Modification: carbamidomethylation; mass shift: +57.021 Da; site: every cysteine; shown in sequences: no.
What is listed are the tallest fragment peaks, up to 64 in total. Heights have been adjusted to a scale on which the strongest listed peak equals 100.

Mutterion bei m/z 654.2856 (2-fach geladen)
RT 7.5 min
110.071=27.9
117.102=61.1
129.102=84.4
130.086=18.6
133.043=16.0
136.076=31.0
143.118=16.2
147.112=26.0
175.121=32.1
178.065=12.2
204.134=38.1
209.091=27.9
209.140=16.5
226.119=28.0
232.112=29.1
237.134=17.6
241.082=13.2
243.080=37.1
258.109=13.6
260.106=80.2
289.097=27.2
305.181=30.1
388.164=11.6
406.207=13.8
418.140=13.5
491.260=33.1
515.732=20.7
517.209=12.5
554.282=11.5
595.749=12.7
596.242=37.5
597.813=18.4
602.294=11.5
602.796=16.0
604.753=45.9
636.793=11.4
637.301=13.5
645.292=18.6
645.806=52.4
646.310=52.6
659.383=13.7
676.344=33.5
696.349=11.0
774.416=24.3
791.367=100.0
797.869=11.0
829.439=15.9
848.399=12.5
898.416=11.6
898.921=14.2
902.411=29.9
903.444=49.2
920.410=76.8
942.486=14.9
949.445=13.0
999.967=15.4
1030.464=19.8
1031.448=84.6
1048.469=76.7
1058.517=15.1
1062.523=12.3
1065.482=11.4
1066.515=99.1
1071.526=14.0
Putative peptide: VCQEN(deam)GQWTGK
Confidence: almost certain
Mods: deamidation on N5
Molecular formula: C54H82N16O20S
Monoisotopic mass: 1306.5612 Da
Error: -3.5 ppm
Share of listed intensity explained: 51%
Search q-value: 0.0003
Order not fixed by the main ion series: G6-Q7
Ions assigned: 791.367: y(7), 1031.448: y(9)-NH3, 129.102: y(1)-H2O, 260.106: b(2), 920.410: y(8), 1048.469: y(9), 604.753: y(10)²⁺, 204.134: y(2), 596.242: y(10)-NH3²⁺, 676.344: y(6), 491.260: y(4), 305.181: y(3), 232.112: a(2), 289.097: int CQ, 147.112: y(1), 515.732: y(9)-H2O²⁺, 1030.464: y(9)-H2O, 130.086: y(1)-NH3, 133.043: imm(C(cam)), 258.109: int QE, 418.140: int CQE, 595.749: y(10)-H2O²⁺, 517.209: b(4), 388.164: b(3), 602.294: y(5)-NH3

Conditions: The sample material stems from Scophthalmus maximus. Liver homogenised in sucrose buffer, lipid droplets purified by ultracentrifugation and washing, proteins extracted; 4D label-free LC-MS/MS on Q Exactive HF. Experimental condition: material: liver lipid droplets; time: 48 hours post-injection; treatment: PBS injection (control). The peptides result from digestion with trypsin. The instrument in this experiment was Q Exactive HF; ions were fragmented by HCD.